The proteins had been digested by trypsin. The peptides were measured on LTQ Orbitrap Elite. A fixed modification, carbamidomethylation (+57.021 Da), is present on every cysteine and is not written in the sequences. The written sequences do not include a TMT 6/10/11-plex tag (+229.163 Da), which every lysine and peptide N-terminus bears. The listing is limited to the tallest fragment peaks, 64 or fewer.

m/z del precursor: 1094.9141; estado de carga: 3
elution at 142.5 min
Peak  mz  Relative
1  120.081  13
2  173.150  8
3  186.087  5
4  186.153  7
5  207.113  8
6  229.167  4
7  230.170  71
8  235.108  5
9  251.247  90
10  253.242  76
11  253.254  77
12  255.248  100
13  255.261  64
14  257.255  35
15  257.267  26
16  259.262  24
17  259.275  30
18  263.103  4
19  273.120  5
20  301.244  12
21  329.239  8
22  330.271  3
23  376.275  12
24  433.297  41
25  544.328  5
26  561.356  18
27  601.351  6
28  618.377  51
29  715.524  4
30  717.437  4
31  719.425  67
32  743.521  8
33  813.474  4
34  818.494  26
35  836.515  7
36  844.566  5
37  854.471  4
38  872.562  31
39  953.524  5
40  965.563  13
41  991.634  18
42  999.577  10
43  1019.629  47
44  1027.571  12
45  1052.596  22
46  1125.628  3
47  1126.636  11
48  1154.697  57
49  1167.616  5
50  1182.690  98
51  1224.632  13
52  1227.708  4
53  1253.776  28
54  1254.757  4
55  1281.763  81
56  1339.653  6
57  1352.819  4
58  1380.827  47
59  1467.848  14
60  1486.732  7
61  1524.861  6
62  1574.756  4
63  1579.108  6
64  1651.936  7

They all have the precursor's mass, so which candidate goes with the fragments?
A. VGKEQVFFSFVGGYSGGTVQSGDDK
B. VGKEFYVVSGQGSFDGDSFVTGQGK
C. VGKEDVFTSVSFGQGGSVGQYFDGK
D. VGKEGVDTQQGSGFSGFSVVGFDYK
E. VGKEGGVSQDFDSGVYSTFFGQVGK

Chosen: B (VGKEFYVVSGQGSFDGDSFVTGQGK). Matches among the b and y ions: 4 for A, 21 for B, 6 for C, 4 for D and 6 for E.

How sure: 99%
Fragment ions: {"F immonium": 120.08, "internal GQ": 186.09, "internal SF-CO": 207.11, "tag ion": 230.17, "internal SF": 235.11, "internal FD": 263.10, "internal SGQ": 273.12, "a1": 301.24, "b1": 329.24, "y1": 376.28, "y2": 433.30, "y3-NH3": 544.33, "y3": 561.36, "y4-NH3": 601.35, "y4": 618.38, "a3": 715.52, "y5": 719.43, "b3": 743.52, "y6": 818.49, "a4": 844.57, "b4": 872.56, "y7": 965.56, "a5": 991.63, "b5": 1019.63, "y8": 1052.60, "a6": 1154.70, "y9": 1167.62, "b6": 1182.69, "y10": 1224.63, "b7": 1281.76, "y11": 1339.65, "b8": 1380.83, "b9": 1467.85, "y12": 1486.73, "b10": 1524.86}